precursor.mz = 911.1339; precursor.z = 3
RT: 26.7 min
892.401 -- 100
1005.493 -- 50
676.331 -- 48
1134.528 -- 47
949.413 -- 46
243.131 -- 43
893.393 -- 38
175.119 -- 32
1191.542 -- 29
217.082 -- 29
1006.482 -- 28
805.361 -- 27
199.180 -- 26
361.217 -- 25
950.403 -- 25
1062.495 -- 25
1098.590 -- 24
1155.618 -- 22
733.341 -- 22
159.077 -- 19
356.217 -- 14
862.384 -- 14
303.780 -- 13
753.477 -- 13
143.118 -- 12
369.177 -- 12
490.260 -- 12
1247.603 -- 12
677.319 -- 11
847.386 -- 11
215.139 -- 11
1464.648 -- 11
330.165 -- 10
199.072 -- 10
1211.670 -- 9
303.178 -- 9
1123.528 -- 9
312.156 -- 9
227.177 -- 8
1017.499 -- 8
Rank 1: KLIE(cam)LVEESGISELEISEGEESVR
Probability: 0.40
Close rivals: K(cam)LIELVEESGISELEISEGEESVR, 0.15
The doubt is over which residue is modified.
Assignments (first sequence):
mz,ion
892.401,y(8)
1005.493,y(9)
676.331,y(6)
1134.528,y(10)
243.131,int EL
175.119,y(1)
217.082,int ES
805.361,y(7)
199.180,int LI-CO
361.217,y(3)
1098.590,b(9)
1155.618,b(10)
356.217,int LEI
753.477,b(6)
490.260,y(4)
1247.603,y(11)
215.139,int EL-CO
330.165,int ISE
199.072,int ES-H2O
312.156,int ISE-H2O
227.177,int LI

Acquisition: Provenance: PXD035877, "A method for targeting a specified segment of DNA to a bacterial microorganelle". Origin (species): Escherichia coli. Sample details: strain: JW0336 (Keio collection, lacI deletion); material: affinity-purified Pdu microcompartments; treatment: L-arabinose induction; dose: 0.4% L-arabinose; time: 1 h induction; medium: M9 minimal medium with 0.2% glucose; extract: SDS-PAGE gel band tryptic digest; method: nanoLC C18, solariX XR FT-ICR, HCD MS/MS. The protein sample was treated with trypsin for digestion. The fragmentation method was HCD.